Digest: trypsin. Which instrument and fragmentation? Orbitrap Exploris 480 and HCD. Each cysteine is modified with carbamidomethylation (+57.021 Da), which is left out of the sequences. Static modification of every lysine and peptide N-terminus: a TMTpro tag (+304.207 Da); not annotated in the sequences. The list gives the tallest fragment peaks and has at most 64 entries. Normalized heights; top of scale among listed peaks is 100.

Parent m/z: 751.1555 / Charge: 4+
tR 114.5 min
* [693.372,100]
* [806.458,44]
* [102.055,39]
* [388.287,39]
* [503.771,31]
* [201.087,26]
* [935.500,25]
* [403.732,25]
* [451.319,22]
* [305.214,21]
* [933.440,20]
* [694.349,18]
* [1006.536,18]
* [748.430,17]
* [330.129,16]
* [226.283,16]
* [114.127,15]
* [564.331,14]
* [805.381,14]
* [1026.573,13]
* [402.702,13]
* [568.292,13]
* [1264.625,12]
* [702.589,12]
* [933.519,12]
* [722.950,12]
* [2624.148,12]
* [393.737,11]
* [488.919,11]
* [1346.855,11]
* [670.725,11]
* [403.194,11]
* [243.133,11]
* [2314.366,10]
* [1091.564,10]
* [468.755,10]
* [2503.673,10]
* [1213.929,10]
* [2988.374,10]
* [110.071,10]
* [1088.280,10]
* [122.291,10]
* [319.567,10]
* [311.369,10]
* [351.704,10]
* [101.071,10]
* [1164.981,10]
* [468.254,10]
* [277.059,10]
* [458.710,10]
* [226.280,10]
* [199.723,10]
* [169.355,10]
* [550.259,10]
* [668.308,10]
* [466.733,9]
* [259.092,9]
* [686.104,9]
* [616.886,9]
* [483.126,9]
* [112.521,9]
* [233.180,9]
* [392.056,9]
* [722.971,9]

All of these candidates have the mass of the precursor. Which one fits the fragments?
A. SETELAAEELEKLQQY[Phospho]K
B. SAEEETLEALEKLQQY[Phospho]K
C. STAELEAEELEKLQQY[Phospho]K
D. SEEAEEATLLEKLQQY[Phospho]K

Candidate C.

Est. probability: 99%
Annotation: y1 at 451.319, y2 at 694.349, y6 2+ at 748.430, b3 at 564.331, b4 at 693.372, b5 at 806.458, b6 at 935.500, b7 at 1006.536, b9 at 1264.625, b13 2+ at 1026.573, y3-NH3 at 805.381, y3-NH3 2+ at 403.194, y4-NH3 at 933.440, int EAE at 330.129, imm Q at 101.071, imm E at 102.055, intact tag at 305.214